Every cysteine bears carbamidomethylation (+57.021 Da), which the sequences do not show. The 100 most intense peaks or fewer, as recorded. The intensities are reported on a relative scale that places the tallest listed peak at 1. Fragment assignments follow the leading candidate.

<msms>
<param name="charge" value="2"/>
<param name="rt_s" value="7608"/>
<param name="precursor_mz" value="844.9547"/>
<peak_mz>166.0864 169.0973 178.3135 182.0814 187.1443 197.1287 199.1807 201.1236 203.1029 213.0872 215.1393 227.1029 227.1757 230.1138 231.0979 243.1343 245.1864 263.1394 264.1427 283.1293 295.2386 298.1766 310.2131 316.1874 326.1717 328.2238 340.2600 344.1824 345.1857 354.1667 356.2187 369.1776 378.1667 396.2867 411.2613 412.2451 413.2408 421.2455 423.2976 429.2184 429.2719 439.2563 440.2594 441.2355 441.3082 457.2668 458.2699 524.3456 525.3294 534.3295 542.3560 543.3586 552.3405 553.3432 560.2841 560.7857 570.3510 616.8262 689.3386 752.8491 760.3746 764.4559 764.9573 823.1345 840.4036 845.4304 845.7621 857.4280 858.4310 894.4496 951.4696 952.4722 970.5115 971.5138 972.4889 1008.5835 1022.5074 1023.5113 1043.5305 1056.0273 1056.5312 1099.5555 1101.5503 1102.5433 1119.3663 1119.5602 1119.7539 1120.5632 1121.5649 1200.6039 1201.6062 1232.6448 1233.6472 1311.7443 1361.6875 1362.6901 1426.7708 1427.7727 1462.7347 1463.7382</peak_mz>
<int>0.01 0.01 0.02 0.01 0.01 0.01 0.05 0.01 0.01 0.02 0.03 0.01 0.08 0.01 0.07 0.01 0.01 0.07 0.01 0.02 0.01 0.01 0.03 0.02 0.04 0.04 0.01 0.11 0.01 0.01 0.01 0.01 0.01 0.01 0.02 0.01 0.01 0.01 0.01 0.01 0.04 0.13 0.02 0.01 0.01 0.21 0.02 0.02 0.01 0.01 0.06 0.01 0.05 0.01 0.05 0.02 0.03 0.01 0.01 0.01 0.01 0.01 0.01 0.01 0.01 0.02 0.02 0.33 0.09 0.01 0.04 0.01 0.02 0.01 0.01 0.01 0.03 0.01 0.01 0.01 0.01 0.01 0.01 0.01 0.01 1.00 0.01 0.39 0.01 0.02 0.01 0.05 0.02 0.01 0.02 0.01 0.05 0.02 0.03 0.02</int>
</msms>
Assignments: 166.0864 y1; 169.0973 internal PA; 187.1443 internal LT-CO; 197.1287 internal LT-H2O; 199.1807 a2; 203.1029 internal TE-CO; 213.0872 internal DP; 215.1393 internal LT; 227.1757 b2; 231.0979 internal TE; 243.1343 internal EI; 263.1394 y2; 264.1427 y2 M+1; 310.2131 b3-H2O; 326.1717 internal LTE-H2O; 328.2238 b3; 344.1824 internal LTE; 345.1857 internal LTE M+1; 378.1667 y3; 429.2719 a4; 439.2563 b4-H2O; 440.2594 b4-H2O M+1; 441.2355 internal TEIP; 457.2668 b4; 458.2699 b4 M+1; 542.3560 a5; 543.3586 a5 M+1; 552.3405 b5-H2O; 553.3432 b5-H2O M+1; 560.2841 y11^2; 560.7857 y11^2 M+1; 570.3510 b5; 616.8262 y12^2; 894.4496 y8; 951.4696 y9; 952.4722 y9 M+1; 1008.5835 b10; 1022.5074 y10; 1023.5113 y10 M+1; 1101.5503 y11-H2O; 1119.5602 y11; 1120.5632 y11 M+1; 1121.5649 y11 M+2; 1232.6448 y12; 1233.6472 y12 M+1; 1311.7443 b13; 1361.6875 y13; 1362.6901 y13 M+1; 1426.7708 b14; 1427.7727 b14 M+1; 1462.7347 y14; 1463.7382 y14 M+1
Best candidate: LLTEIPAGGRVGFDPF (confident, 99%)
Molecular formula: C79H121N19O22
Precursor mass error: +0.9 ppm
Explained intensity: 77%
Cleavages seen: 11 of 15
Protein match: Xaa-Pro aminopeptidase 2 (XPNPEP2, O43895)
Measured neutral mass: 1687.895 Da
Order not fixed by the main ion series: G9-R10, V11-F13

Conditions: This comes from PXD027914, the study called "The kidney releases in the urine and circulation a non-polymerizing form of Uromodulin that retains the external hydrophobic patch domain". The specimen is from Homo sapiens. Experimental condition: method: Orbitrap Fusion Lumos, chymotrypsin digest, EThcD. The proteins had been digested by chymotrypsin. The peptide ions were fragmented by HCD.